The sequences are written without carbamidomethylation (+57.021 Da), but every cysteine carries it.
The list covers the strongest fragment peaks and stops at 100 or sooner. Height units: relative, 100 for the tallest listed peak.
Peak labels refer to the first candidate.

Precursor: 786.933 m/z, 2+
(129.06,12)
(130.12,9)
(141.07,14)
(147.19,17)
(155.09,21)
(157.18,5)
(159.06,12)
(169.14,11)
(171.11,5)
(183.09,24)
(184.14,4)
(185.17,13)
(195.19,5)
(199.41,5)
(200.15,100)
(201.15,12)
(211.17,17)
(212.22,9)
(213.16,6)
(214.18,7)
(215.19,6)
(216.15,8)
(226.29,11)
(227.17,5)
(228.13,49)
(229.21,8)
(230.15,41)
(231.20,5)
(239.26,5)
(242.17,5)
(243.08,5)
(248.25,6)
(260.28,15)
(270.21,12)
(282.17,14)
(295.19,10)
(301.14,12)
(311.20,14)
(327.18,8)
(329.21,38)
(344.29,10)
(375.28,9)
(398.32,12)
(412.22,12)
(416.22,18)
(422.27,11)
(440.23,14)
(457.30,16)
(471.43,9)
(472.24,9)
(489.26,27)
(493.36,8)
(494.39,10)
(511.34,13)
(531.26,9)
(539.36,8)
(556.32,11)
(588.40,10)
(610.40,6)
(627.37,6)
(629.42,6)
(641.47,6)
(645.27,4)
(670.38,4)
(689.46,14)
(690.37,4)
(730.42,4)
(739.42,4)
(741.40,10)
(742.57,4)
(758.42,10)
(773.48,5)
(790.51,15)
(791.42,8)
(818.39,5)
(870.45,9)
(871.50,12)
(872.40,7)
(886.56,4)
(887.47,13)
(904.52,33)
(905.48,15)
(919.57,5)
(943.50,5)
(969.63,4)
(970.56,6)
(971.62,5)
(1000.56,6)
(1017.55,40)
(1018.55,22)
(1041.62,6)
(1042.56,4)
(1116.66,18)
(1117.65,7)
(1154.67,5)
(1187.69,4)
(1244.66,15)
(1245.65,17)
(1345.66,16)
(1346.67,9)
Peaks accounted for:
* 147.19 = y1
* 260.28 = y2
* 375.28 = y3
* 489.26 = y4
* 588.40 = y5
* 689.46 = y6
* 790.51 = y7
* 904.52 = y8
* 1017.55 = y9
* 1116.66 = y10
* 1187.69 = y11
* 1244.66 = y12
* 1345.66 = y13
* 228.13 = b2
* 329.21 = b3
* 457.30 = b5
* 556.32 = b6
* 129.06 = y1-H2O
* 242.17 = y2-H2O
* 472.24 = y4-NH3
* 773.48 = y7-NH3
* 886.56 = y8-H2O
* 887.47 = y8-NH3
* 1000.56 = y9-NH3
* 211.17 = b2-NH3
* 311.20 = b3-H2O
* 440.23 = b5-NH3
* 539.36 = b6-NH3
* 200.15 = a2
* 301.14 = a3
* 641.47 = a7
* 690.37 = y6 M+1
* 791.42 = y7 M+1
* 905.48 = y8 M+1
* 1018.55 = y9 M+1
* 1117.65 = y10 M+1
* 1346.67 = y13 M+1
Candidate: NLTGAVINTTVNDLK
P(correct): 99%
Runners-up: none
Formula: C67H117N19O24; Calculated mass: 1571.8519 Da; Share of listed intensity explained: 53%; Bonds covered: 13 of 14; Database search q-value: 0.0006

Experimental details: Biological source: Flavobacterium sp. 316. The study asks how rhizosphere Flavobacterium acquire phosphorus. The model strain Flavobacterium johnsoniae DSM2064 was grown in triplicate cultures in minimal medium with replete or deplete phosphate, and proteins were analysed by label-free shotgun proteomics. Enzyme used for proteolysis: trypsin. MS instrument: Orbitrap Fusion ETD. Expect fragment mass errors of up to 0.5 m/z.